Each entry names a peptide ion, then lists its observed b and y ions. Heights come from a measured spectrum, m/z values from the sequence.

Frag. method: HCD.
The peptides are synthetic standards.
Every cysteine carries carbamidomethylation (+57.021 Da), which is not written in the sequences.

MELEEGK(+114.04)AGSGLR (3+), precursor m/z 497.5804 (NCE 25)
175.12;4 <y1>
261.09;53 <b2>
280.66;2 <y6 2+>
345.22;7 <y3>
374.17;10 <b3>
401.73;7 <y7 2+>
430.24;10 <y8 2+>
432.26;11 <y4>
466.21;6 <b7 2+>
489.28;60 <y5>
494.76;12 <y9 2+>
501.73;3 <b8 2+>
503.22;8 <b4>
559.28;20 <y10 2+>
560.32;65 <y6>
615.83;100 <y11 2+>
632.26;6 <b5>
680.35;43 <y12 2+>
689.28;3 <b6>
802.45;3 <y7>
859.47;10 <y8>
931.42;3 <b7>
988.52;9 <y9>
1117.56;2 <y10>

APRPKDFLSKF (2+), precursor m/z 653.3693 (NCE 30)
166.09;3 <y1>
294.18;19 <y2>
325.20;6 <b3>
381.21;16 <y3>
406.72;3 <b7 2+>
463.27;5 <b8 2+>
494.30;2 <y4>
506.78;10 <b9 2+>
550.35;4 <b5>
570.83;100 <b10 2+>
617.85;1 <y10 2+>
641.37;8 <y5>
665.37;19 <b6>
812.44;7 <b7>
925.53;30 <b8>
981.54;2 <y8>
1012.56;19 <b9>

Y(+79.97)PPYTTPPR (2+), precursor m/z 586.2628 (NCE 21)
175.12;1 <y1>
272.17;2 <y2>
341.09;36 <b2>
369.22;56 <y3>
416.22;52 <y7 2+>
438.14;2 <b3>
464.75;61 <y8 2+>
470.27;20 <y4>
571.32;42 <y5>
601.21;28 <b4>
702.25;9 <b5>
734.38;10 <y6>
803.30;17 <b6>
831.44;100 <y7>

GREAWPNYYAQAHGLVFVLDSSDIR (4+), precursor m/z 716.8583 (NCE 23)
175.12;7 <y1>
288.20;21 <y2>
349.17;3 <b6 2+>
403.21;13 <y7 2+>
406.20;4 <b7 2+>
452.74;5 <y8 2+>
487.73;4 <b8 2+>
490.26;14 <y4>
577.29;44 <y5>
600.29;13 <b5>
605.30;7 <b16 3+>
654.32;6 <b17 3+>
687.34;6 <b18 3+>
692.32;100 <y6>
697.34;4 <b6>
755.71;6 <y20 3+>
772.86;3 <b13 2+>
792.39;5 <b21 3+>
801.37;3 <b14 2+>
805.41;67 <y7>
811.38;6 <b7>
857.91;20 <b15 2+>
864.46;62 <y16 2+>
904.47;17 <y8>
907.44;86 <b16 2+>
945.99;10 <y17 2+>
974.45;4 <b8>
980.98;98 <b17 2+>
1027.52;4 <y18 2+>
1030.51;68 <b18 2+>
1051.54;4 <y9>

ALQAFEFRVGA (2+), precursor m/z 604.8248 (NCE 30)
147.08;7 <y2>
185.13;36 <b2>
313.19;48 <b3>
384.22;21 <b4>
402.25;16 <y4>
413.22;5 <y7 2+>
482.26;3 <b8 2+>
512.76;8 <y9 2+>
531.29;3 <b5>
549.31;46 <y5>
660.34;5 <b6>
678.36;47 <y6>
825.43;79 <y7>
896.46;100 <y8>
963.50;7 <b8>
1024.52;33 <y9>

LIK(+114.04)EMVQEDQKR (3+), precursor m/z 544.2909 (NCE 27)
175.12;4 <y1>
216.14;2 <y3 2+>
227.18;11 <b2>
273.65;2 <y4 2+>
303.21;2 <y2>
338.17;2 <y5 2+>
365.20;2 <b5 2+>
402.20;5 <y6 2+>
431.27;4 <y3>
451.74;4 <y7 2+>
469.31;4 <b3>
517.26;5 <y8 2+>
546.30;8 <y4>
581.78;18 <y9 2+>
598.36;3 <b4>
675.34;21 <y5>
702.85;100 <y10 2+>
729.40;8 <b5>
759.39;24 <y11 2+>
803.40;19 <y6>
828.46;5 <b6>
902.47;6 <y7>
1033.51;6 <y8>
1162.55;3 <y9>

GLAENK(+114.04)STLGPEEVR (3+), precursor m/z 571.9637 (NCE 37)
171.11;32 <b2>
175.12;24 <y1>
242.15;11 <b3>
274.19;13 <y2>
315.17;27 <y5 2+>
343.68;2 <y6 2+>
403.23;20 <y3>
485.24;2 <b5>
532.27;26 <y4>
629.33;49 <y5>
686.35;100 <y6>
799.43;30 <y7>
900.48;17 <y8>
915.45;4 <b8>
987.51;28 <y9>